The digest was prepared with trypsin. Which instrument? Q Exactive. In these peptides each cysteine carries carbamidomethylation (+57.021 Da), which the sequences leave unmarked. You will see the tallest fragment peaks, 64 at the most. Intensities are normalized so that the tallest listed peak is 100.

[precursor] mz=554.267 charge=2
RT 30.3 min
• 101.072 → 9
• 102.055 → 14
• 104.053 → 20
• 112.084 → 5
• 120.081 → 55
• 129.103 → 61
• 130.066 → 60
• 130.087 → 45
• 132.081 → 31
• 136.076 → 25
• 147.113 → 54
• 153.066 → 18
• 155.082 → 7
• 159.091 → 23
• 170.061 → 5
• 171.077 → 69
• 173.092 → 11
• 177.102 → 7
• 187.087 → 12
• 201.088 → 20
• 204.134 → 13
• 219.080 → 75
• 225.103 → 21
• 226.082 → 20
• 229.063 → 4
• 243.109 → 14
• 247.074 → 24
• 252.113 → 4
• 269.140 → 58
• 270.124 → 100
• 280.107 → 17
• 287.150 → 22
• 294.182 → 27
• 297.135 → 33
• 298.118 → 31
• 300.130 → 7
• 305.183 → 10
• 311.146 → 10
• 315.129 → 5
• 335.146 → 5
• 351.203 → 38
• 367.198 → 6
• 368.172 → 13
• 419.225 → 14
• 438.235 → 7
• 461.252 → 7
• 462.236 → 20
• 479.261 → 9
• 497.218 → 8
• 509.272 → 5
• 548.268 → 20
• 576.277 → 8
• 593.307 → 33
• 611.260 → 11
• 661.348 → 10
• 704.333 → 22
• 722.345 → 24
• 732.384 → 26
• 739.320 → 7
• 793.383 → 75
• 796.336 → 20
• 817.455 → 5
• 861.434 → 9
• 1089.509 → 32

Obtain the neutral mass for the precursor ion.
Taking the proton mass 1.00728 off the m/z and then multiplying by 2 gives 1106.519 Da.

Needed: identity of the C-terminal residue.
The residue is lysine (K).

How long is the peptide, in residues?
The peptide is 9 residues long.

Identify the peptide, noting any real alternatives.
QWAENQGFK, 99%

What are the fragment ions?
793.383 y7, 129.103 y1-H2O, 120.081 F immonium, 147.113 y1, 130.087 y1-NH3, 351.203 y3, 593.307 y5, 297.135 b2-H2O, 298.118 b2-NH3, 294.182 y2, 722.345 y6, 159.091 W immonium, 704.333 y6-H2O, 287.150 a2, 462.236 y4-NH3, 796.336 b7-H2O, 102.055 E immonium, 368.172 b3-H2O, 611.260 b5-H2O, 479.261 y4, 101.072 a1, 576.277 y5-NH3, 497.218 b4-H2O, 461.252 y4-H2O, 739.320 b6-H2O, 300.130 internal NQG, 315.129 internal AEN

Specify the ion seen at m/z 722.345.
m/z 722.345 = y6; the last 6 residues (ENQGFK), charge 1+.

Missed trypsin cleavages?
No site was missed.

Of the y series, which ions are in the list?
y1, y2, y3, y4, y5, y6 and y7.